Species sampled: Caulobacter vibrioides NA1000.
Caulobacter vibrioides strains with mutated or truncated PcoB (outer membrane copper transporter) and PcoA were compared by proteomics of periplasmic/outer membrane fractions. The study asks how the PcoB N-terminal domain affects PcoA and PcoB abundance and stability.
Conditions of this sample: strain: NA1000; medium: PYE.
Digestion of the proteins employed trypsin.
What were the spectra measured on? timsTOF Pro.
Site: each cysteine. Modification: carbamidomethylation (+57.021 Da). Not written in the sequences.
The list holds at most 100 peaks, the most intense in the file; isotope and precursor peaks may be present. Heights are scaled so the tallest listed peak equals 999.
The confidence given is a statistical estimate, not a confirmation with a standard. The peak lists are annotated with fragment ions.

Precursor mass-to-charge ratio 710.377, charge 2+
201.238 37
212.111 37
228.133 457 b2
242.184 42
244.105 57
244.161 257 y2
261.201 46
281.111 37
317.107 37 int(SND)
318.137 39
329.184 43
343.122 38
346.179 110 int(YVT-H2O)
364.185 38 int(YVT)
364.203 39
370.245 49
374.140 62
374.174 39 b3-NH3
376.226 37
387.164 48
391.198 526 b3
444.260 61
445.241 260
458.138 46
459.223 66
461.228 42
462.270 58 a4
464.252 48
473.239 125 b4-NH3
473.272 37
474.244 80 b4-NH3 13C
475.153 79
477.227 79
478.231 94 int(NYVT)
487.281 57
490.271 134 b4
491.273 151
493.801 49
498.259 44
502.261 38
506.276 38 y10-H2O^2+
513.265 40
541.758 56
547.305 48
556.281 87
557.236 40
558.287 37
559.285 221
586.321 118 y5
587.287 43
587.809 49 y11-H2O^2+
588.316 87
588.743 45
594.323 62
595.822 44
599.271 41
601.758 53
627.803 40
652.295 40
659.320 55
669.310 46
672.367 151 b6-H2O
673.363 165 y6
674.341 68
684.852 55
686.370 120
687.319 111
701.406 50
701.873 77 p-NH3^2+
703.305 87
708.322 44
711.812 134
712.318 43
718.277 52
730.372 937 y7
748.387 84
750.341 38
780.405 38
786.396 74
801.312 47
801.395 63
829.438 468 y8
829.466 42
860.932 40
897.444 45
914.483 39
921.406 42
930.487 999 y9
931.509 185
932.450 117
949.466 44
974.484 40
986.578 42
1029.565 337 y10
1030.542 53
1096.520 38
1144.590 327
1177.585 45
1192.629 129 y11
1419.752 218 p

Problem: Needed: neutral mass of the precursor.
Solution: The expression (m/z − 1.00728) × 2 evaluates to 1418.739 Da.

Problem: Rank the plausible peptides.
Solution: LNYVTVGSNDLPK - 0.99

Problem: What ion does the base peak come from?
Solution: m/z 930.487, ion y9, the last 9 residues (TVGSNDLPK), charge 1+.